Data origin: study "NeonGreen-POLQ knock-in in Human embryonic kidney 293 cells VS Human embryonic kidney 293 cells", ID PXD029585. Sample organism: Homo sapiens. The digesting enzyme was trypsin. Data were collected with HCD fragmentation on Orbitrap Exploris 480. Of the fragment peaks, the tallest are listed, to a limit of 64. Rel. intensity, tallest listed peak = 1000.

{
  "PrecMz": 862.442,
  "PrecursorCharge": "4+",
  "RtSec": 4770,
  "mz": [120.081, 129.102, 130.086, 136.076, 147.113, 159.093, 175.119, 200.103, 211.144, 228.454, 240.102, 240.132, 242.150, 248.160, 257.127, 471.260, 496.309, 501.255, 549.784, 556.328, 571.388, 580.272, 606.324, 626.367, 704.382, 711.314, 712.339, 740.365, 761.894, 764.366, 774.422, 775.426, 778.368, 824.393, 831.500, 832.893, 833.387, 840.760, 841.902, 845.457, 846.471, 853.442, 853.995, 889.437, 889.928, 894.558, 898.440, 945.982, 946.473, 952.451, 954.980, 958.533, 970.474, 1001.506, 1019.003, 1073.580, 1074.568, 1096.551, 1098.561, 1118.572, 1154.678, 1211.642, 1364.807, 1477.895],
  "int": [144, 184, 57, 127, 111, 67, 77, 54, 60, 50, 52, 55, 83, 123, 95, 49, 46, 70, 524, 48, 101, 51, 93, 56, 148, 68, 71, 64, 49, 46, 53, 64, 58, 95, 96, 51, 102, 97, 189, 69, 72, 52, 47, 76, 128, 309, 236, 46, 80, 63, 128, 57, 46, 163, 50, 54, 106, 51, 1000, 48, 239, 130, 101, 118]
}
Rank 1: QKEVQKENEFYMQLLQQALPPEQQMLQK (strong, 90%)
PTMs: none; Bonds covered: 10 of 27; Taxon: Homo sapiens
What each peak is: 147.11 (y1), 775.43 (y6), 1001.51 (y8), 501.26 (y8++), 1098.56 (y9), 549.78 (y9++), 1211.64 (y10), 606.32 (y10++), 712.34 (b11++), 841.90 (b13++), 898.44 (b14++), 954.98 (b15++), 1019.00 (b16++), 1118.57 (b18++), 129.10 (y1-H2O), 130.09 (y1-NH3), 240.13 (b2-NH3), 120.08 (b2-H2O++), 853.44 (b7-NH3), 832.89 (b13-H2O++), 833.39 (b13-NH3++), 889.44 (b14-H2O++), 889.93 (b14-NH3++), 945.98 (b15-H2O++), 946.47 (b15-NH3++), 200.10 (internal QA), 211.14 (internal LP), 242.15 (internal QL), 257.13 (internal QQ), 580.27 (internal PPEQQ), 711.31 (internal PPEQQM), 136.08 (immonium Y)
Probably mixed in: RFPVAPLIPYPLITK, 2+, precursor 863.03. Ions: 248.16 (y2), 831.50 (y7), 894.56 (b8), 1154.68 (b10), 1364.81 (b12), 1477.90 (b13)